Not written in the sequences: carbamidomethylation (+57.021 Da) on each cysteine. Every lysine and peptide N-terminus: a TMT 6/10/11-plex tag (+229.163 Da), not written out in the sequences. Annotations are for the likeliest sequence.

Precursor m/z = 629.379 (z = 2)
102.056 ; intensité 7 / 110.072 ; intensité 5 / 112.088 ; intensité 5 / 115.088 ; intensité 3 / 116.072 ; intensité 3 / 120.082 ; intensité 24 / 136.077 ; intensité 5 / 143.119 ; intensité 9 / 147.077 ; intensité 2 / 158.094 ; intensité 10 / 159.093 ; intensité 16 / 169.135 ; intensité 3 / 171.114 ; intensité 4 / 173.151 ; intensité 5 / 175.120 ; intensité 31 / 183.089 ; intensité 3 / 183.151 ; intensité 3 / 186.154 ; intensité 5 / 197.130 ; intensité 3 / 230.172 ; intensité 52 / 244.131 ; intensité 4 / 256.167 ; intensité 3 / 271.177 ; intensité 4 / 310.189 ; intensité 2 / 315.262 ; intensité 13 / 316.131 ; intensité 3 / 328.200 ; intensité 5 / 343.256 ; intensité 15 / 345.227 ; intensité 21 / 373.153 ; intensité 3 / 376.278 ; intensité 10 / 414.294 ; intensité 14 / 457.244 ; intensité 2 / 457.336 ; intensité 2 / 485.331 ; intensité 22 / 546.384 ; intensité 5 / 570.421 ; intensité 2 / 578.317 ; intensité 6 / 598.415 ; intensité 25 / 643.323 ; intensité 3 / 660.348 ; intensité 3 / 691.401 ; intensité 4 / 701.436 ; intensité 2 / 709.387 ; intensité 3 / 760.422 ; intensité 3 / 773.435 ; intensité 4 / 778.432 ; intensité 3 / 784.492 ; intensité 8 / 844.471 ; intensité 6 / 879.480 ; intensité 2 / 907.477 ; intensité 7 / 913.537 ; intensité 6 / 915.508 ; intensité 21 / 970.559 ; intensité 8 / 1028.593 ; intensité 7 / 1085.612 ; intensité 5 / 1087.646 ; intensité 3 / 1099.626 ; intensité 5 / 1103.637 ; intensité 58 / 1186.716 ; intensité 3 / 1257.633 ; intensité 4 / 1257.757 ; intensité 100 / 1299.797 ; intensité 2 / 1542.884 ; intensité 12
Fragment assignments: prec 1257.757, tag ion 230.172, y1 175.120, b4 598.415, b3 485.331, y8 915.508, y3 345.227, imm. W 159.093, b1 343.256, b2 414.294, a1 315.262, y1-NH3 158.094, b7 970.559, b5 784.492, imm. E 102.056, b6 913.537, y7 844.471, imm. R-NH3 112.088, y3-NH3 328.200, y2-NH3 271.177, y6 773.435, y5-NH3 643.323, y5 660.348, internal WEG 373.153, internal AAI 256.167, y4-NH3 457.244, a4 570.421, a3 457.336
First choice: IAAIWEGLR
Reliability: 99%
PTMs: only the fixed ones
Elemental formula: C56[13C]4H97N14[15N]O14
Monoisotopic mass: 1256.7444 Da
Matched intensity: 64%
Bond coverage: 8 of 8
Source protein: Glutathione S-transferase (H16_A0252, Q0KF17)
Residues: 135-143
Taxon: Cupriavidus necator
Measured neutral mass: 1256.743 Da
Residues the ladder does not order: none

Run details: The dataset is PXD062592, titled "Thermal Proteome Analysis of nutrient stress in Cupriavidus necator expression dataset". The sample comes from Cupriavidus necator H16. The sample: strain: H16; material: cells. The digestion used trypsin. These spectra were measured on Q Exactive. Processing: isotope clusters collapsed and converted to charge 1; other peaks left as measured.